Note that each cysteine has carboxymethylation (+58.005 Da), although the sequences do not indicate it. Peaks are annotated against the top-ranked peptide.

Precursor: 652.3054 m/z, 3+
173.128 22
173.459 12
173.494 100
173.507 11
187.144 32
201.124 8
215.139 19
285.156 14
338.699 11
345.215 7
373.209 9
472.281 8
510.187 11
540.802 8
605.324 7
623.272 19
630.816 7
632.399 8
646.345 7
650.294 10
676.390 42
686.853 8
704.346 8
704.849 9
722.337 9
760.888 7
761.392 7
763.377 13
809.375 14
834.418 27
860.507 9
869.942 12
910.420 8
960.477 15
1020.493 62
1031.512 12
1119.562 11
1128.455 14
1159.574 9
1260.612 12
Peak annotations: {"510.187": "y4", "623.272": "y5 +I", "722.337": "y6 +V", "809.375": "y7 +S", "910.420": "y8 +T", "1128.455": "y10 +GC", "201.124": "b2 +SL", "173.128": "a2"}
Leading candidate: SLPSVETLGCTSVICSDK
ID confidence: probable, 90%
Modified residues: only the fixed ones | Elemental formula: C80H135N19O33S2 | Precursor error: +1.7 ppm | Bond coverage: 7 of 17 | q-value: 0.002

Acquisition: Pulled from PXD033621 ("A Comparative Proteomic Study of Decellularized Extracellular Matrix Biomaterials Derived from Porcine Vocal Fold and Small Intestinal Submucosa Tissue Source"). Sampled organism(s): Sus scrofa. Conditions of this sample: material: vocal fold; treatment: native (not decellularized). Proteolytic enzyme: trypsin. The mass spectrometer used for acquisition was Orbitrap Fusion.